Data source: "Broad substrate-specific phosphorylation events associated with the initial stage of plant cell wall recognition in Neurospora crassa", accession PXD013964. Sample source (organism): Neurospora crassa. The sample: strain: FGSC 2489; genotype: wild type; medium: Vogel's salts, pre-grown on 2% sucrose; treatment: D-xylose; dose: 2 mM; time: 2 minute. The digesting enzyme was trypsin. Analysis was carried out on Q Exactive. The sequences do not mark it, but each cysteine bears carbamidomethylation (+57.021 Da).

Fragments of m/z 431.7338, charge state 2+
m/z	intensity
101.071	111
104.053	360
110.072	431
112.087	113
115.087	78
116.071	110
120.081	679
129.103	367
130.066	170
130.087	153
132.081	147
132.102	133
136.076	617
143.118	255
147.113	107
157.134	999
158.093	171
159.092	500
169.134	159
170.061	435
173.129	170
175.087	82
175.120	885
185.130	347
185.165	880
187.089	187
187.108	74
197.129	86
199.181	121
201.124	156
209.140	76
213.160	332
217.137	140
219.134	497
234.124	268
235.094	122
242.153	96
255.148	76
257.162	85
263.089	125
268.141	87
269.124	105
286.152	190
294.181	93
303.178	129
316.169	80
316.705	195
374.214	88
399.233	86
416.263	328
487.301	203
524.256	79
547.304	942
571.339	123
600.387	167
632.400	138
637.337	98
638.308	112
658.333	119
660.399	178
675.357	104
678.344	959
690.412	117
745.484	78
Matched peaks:
Q immonium	101.07
M immonium	104.05
R-NH3 immonium	112.09
a2	157.13
y1-NH3	158.09
y1	175.12
b2	185.13
y2-NH3	286.15
y2	303.18
b3	316.17
y3-NH3	399.23
y3	416.26
y4	547.30
y5	678.34
Leading candidate: ALMMLQR
Confidence in the match: firm
Calculated mass: 861.4565 Da
Precursor error: -4.0 ppm
Share of listed intensity explained: 36%
Backbone bonds with an ion: 5 of 6
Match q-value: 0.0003
Taxon: Neurospora crassa
Neutral mass: 861.453 Da
Order not shown by the fragments: A1-L2